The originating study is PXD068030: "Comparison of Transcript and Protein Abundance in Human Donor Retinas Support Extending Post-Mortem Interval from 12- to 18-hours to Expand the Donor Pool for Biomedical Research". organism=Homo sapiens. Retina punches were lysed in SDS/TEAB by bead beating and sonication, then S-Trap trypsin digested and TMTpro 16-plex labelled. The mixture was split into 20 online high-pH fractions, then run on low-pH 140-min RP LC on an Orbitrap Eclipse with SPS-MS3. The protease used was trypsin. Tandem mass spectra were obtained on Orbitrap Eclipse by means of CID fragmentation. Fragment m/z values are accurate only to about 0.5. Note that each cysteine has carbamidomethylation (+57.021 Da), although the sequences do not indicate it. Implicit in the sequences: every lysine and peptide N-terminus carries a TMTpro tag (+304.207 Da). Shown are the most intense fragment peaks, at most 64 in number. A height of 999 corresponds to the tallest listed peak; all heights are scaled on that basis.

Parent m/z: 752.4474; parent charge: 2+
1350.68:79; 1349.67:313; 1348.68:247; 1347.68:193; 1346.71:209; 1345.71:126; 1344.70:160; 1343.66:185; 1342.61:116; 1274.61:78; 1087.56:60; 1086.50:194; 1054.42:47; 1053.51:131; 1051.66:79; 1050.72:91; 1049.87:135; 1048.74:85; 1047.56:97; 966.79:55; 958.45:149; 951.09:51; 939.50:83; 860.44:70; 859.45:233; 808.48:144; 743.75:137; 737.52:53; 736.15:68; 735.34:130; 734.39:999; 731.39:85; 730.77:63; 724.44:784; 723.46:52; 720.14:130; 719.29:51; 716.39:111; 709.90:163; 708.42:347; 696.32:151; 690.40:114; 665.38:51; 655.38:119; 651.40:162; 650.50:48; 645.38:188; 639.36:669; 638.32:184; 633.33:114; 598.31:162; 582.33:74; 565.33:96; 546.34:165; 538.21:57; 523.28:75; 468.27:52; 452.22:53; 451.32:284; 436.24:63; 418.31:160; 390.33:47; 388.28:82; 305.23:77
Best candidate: LQVYMNK (confidence 0.99)
Molecular formula: C56[13C]14H116N12[15N]4O17S | Mass error: +1.7 ppm | Share of listed intensity explained: 24% | Bonds covered: 6 of 6 | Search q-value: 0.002 | Source protein: Armadillo repeat-containing X-linked protein 2 (ARMCX2, Q7L311) | Species: Homo sapiens | Observed mass: 1502.880 Da | Order not fixed by the main ion series: none
Ions assigned: y1 451.32, y2 565.33, y3 696.32, y4 859.45, y5 958.45, y6 1086.50, b1 418.31, b2 546.34, b3 645.38, b4 808.48, b5 939.50, b6 1053.51, a1 390.33, prec-H2O²⁺ 743.75, y1 M+1 452.22, y4 M+1 860.44, b6 M+1 1054.42, y6 M+1 1087.56